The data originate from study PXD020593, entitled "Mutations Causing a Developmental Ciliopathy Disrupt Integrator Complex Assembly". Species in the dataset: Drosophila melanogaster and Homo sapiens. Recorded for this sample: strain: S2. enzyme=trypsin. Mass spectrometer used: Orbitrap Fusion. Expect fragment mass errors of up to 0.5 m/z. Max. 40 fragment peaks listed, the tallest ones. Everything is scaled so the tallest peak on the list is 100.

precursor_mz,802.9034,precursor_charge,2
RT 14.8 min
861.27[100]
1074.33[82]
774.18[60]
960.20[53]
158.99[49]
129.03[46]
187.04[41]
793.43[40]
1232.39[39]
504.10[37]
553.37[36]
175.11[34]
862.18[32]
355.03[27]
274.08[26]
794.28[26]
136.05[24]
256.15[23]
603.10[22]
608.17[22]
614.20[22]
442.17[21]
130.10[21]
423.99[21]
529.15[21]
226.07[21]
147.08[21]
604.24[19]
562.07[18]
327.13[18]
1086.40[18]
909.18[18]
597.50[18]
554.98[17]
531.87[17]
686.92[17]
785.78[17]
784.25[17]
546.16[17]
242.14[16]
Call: SVSVSANVSGNVSGNAR
Assignment confidence: 0.99
Could also be: none found
Mass error: +0.5 ppm; Share of listed intensity explained: 58%; Cleavages seen: 10 of 16; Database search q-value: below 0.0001; Protein match: IP06776p (Q4V5R6); Measured neutral mass: 1603.792 Da; Order taken from the database: S1-V2, S5-A6, G10-N11, S13-A16
Matched peaks: y9+ 861.27 | y11+ 1074.33 | y8+ 774.18 | y10+ 960.20 | a2+ 158.99 | b2+ 187.04 | prec-H2O++ 793.43 | y13+ 1232.39 | y5+ 504.10 | y1+ 175.11 | y9+ M+1 862.18 | b4-H2O+ 355.03 | b3+ 274.08 | b3-H2O+ 256.15 | y6+ 603.10 | b5-H2O+ 442.17